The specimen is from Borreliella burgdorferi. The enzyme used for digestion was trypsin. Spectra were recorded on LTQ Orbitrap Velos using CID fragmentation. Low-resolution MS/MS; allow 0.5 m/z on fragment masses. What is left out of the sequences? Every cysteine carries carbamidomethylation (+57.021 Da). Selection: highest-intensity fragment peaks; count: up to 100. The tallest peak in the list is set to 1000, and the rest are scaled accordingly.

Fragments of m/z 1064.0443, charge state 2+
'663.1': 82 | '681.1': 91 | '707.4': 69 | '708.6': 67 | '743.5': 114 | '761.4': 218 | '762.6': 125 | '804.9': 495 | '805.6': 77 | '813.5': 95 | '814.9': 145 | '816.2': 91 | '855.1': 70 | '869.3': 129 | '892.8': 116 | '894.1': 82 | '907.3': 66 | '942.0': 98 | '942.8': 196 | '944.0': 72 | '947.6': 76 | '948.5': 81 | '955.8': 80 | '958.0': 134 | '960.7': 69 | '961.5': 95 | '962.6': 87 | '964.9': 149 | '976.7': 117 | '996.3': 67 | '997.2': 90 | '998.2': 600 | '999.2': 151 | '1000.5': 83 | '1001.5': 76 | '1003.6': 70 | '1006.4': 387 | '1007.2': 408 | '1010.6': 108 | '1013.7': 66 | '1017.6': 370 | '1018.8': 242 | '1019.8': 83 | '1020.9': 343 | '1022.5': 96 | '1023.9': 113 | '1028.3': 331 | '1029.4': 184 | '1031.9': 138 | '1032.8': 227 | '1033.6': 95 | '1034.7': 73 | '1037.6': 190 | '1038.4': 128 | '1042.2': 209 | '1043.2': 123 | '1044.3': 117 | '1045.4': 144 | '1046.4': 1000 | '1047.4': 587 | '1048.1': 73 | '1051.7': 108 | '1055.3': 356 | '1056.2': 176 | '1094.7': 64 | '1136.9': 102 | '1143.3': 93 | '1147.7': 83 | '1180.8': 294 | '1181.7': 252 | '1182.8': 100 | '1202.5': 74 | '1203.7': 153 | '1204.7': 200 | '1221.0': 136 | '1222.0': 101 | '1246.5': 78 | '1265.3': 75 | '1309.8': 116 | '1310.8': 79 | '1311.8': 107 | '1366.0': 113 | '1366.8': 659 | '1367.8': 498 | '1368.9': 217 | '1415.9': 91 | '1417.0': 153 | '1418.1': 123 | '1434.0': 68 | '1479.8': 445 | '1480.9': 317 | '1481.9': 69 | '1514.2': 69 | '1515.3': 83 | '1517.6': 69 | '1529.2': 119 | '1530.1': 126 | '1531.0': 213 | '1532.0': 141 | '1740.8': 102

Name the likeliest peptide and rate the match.
1) DQFEKLGEYGFQNALIVR | 99%

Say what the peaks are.
mz,ion
743.5,b6-18
761.4,b6
762.6,b6 13C
804.9,y14(2+)
813.5,y7
947.6,b8
960.7,y8
1006.4,y17(2+)
1017.6,y9
1018.8,y9 13C
1055.3,precursor-18(2+)
1180.8,y10
1181.7,y10 13C
1309.8,y11
1310.8,y11 13C
1366.8,y12
1367.8,y12 13C
1479.8,y13
1480.9,y13 13C
1740.8,b15